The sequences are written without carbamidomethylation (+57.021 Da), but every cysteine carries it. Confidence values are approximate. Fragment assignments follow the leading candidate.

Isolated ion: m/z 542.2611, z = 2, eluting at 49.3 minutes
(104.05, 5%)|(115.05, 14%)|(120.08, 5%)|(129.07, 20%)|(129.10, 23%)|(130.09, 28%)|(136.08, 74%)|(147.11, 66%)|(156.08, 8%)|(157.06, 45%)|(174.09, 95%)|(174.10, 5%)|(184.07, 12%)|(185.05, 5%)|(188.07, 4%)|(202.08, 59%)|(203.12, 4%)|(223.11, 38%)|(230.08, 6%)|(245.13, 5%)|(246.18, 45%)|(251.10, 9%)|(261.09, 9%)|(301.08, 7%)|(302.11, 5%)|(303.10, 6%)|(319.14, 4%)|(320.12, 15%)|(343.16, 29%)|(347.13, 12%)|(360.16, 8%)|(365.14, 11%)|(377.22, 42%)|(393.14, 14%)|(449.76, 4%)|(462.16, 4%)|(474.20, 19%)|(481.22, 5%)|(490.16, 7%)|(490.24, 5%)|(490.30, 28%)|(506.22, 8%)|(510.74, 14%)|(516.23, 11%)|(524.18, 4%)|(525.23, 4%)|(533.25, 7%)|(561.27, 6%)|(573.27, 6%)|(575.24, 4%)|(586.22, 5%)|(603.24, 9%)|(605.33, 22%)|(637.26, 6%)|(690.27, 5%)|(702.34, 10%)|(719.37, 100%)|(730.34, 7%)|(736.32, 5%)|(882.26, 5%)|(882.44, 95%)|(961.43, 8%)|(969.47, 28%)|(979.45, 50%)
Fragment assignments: {"104.05": "immonium M", "129.10": "y1-H2O", "130.09": "y1-NH3", "136.08": "immonium Y", "147.11": "y1", "174.09": "a2", "184.07": "b2-H2O", "185.05": "b2-NH3", "202.08": "b2", "223.11": "SY-CO internal", "230.08": "ND internal", "245.13": "LM internal", "246.18": "y2", "251.10": "SY internal", "343.16": "NDL internal", "347.13": "b3-H2O", "360.16": "DLM internal", "365.14": "b3", "377.22": "y3", "393.14": "YND internal", "462.16": "b4-NH3", "474.20": "NDLM internal", "490.30": "y4", "506.22": "YNDL internal", "533.25": "p-H2O^2", "605.33": "y5", "690.27": "b6-NH3", "702.34": "y6-NH3", "719.37": "y6", "882.44": "y7", "969.47": "y8"}
Candidate peptides:
1) NSYNDLMVK: near certain, 99%
Chemical formula: C46H74N12O16S | Theoretical neutral mass: 1082.5066 Da | Explained intensity: 74% | Cleavages seen: 8 of 8 | Protein's organism: Marchantia polymorpha | Order not fixed by the main ion series: none

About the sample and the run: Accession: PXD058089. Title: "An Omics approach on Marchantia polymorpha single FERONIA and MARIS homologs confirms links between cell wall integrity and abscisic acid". The sample is from Marchantia polymorpha. Recorded for this sample: run type: fraction series; material: thallus with rhizoids; pooled conditions: Tak-1, Tak-2, Mpfer-1, Mpmri-1; extract: strong cation exchange fractionation; fraction: SCX fraction 5. Protein cleavage by trypsin. Note that the data were acquired on Q Exactive Plus with HCD fragmentation.